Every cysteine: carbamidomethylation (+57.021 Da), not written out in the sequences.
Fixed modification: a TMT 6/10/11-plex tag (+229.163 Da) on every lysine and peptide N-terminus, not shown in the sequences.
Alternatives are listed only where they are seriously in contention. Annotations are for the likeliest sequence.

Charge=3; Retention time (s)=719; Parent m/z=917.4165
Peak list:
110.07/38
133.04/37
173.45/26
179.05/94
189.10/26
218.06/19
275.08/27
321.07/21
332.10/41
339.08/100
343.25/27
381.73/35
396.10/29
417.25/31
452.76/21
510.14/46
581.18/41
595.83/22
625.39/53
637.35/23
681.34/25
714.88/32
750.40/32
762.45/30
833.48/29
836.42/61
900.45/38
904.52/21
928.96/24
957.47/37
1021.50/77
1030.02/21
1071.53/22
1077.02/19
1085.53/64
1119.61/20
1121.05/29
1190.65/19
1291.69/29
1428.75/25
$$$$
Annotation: 179.05 = y(1) +C, 339.08 = y(2) +C, 396.10 = y(3) +G, 510.14 = y(5) +GG, 581.18 = y(6) +A, 343.25 = b(1) +I, 625.39 = b(4) +GPQ, 762.45 = b(5) +H, 381.73 = b(5)++, 833.48 = b(6) +A, 417.25 = b(6)++, 904.52 = b(7) +A, 452.76 = b(7)++, 1119.61 = b(9) +TN, 1190.65 = b(10) +A, 595.83 = b(10)++, 1291.69 = b(11) +T, 1428.75 = b(12) +H, 714.88 = b(12)++, 750.40 = b(13)++ +A, 836.42 = b(15)++ +GN(+0.98), 900.45 = b(16)++ +Q, 928.96 = b(17)++ +G, 957.47 = b(18)++ +G, 1021.50 = b(19)++ +Q, 1085.53 = b(20)++ +Q, 1121.05 = b(21)++ +A, 321.07 = y(2)-H2O, 637.35 = b(11)-H2O++, 1077.02 = b(20)-NH3++, 218.06 = internal-GC, 275.08 = internal-GGC, 332.10 = internal-GGGC, 110.07 = H immonium, 133.04 = C(cam) immonium
Sequence: IGPQHAATNATHAGN(+0.98)QGGQQAGGGCC, 0.95
Molecular formula: C106[13C]4H173N38[15N]O40S2 | Bond coverage: 20 of 25 | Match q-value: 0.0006 | Protein: Ras-related protein Rab-2A (RAB2A, P61019) | Position in protein: 187-212 | Neutral mass: 2749.228 Da | Residues the ladder does not order: G2-Q4, T8-N9, G14-N15

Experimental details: The sample was obtained from Homo sapiens. Proteins were cut into peptides with trypsin. Tandem mass spectra were obtained on Orbitrap Fusion by means of HCD fragmentation.